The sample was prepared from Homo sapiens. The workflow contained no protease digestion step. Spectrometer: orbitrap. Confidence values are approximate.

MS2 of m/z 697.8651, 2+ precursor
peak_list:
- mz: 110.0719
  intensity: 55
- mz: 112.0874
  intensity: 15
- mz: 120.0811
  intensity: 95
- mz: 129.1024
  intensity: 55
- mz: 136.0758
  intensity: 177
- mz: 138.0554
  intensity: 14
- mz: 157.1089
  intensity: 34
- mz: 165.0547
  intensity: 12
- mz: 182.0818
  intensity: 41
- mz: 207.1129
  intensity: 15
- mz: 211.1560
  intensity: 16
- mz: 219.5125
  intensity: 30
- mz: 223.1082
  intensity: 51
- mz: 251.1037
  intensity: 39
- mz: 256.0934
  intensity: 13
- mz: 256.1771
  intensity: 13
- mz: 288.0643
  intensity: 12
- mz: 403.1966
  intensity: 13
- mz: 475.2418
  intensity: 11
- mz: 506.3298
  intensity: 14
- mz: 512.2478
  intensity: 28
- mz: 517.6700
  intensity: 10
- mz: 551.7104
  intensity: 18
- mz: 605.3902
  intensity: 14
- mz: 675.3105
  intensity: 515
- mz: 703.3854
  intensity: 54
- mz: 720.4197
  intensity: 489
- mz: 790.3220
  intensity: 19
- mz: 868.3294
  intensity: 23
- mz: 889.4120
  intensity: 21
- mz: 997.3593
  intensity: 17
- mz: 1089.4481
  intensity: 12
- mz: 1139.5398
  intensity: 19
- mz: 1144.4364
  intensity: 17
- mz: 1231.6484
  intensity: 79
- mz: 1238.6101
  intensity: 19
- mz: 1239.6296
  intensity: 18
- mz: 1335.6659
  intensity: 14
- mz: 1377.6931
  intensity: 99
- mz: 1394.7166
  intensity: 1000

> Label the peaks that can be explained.
precursor+: 1394.7166
y5+: 675.3105
b6+: 720.4197
Imm-Y: 136.0758
Imm-H: 110.0719
b6-NH3+: 703.3854
internal SY-CO: 223.1082
y1+: 182.0818
internal SY: 251.1037
y7+: 889.4120
y9+: 1139.5398
y10+: 1238.6101
y6+: 790.3220
Imm-R-NH3: 112.0874
b4+: 506.3298
b5+: 605.3902
b2+: 256.1771

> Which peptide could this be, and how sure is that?
- RVLHVDSRSYY, probability 99%

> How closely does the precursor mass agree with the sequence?
By calculation the m/z is 697.8624, which means an error of +3.9 ppm.